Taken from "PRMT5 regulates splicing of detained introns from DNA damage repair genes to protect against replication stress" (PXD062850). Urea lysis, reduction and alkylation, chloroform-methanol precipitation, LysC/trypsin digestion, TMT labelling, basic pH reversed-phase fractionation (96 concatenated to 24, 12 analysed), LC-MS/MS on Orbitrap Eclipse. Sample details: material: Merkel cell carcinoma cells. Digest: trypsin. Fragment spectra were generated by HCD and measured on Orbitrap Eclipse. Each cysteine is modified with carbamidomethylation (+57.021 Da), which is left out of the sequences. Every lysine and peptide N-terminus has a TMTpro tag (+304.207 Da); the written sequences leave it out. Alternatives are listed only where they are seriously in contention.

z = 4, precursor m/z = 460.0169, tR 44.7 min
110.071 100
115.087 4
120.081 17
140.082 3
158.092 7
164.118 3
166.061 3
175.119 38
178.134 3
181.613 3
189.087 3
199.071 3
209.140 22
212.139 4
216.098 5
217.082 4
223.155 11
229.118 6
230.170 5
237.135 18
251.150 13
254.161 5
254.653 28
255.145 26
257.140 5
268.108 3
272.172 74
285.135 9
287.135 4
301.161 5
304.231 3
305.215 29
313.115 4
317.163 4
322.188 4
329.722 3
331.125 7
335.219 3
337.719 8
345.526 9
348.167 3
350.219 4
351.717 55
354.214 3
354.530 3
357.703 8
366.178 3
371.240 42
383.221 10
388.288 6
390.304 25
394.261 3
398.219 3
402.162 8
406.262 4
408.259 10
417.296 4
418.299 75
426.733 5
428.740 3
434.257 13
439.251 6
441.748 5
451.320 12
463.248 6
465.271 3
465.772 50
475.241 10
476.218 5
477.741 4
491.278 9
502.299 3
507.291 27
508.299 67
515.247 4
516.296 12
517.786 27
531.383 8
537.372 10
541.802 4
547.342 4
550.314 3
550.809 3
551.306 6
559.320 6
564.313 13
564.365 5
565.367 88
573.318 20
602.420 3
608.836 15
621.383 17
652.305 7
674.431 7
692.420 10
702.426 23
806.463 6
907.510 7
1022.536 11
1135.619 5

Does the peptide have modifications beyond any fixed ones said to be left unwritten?
No.

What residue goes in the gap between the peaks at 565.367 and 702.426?
Observed 137.059, residue mass 137.059, matched to histidine (H).

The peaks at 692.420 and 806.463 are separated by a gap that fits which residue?
The peaks are 114.043 apart, matching asparagine (N) with residue mass 114.043.

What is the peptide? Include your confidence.
IFHIDTNALHVPR [0.99]

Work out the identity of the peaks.
imm H 110.071
imm F 120.081
y1-17 158.092
y1 175.119
int DT-28 189.087
int DT-18 199.071
int HV-28 209.140
int TN 216.098
int DT 217.082
int HI-28 223.155
int ID 229.118
int HV 237.135
int HI 251.150
y2-18 254.161
y4(2+) 254.653
y2-17 255.145
int FH-28 257.140
y2 272.172
int FH 285.135
int TNA 287.135
cleaved tag 305.215
int DTN-18 313.115
int ALH 322.188
int DTN 331.125
int LHV 350.219
b3(2+) 351.717
y3-17 354.214
int HID 366.178
y3 371.240
a1 390.304
int FHI 398.219
int DTNA 402.162
b4(2+) 408.259
b1 418.299
b5(2+) 465.772
y4-17 491.278
b6-18(2+) 507.291
y4 508.299
b6(2+) 516.296
a2 537.372
b7-18(2+) 564.313
b2 565.367
b7(2+) 573.318
b8(2+) 608.836
y5 621.383
a3 674.431
y6 692.420
b3 702.426
y7 806.463
y8 907.510
y9 1022.536
y10 1135.619

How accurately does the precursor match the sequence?
Theoretical m/z = 460.0155, thus error = +2.9 ppm.

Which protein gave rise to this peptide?
Actin-like protein 6B (ACTL6B, O94805), residues 64 to 76.

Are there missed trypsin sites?
None present.

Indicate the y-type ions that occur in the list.
y1, y2, y3, y4, y5, y6, y7, y8, y9 and y10.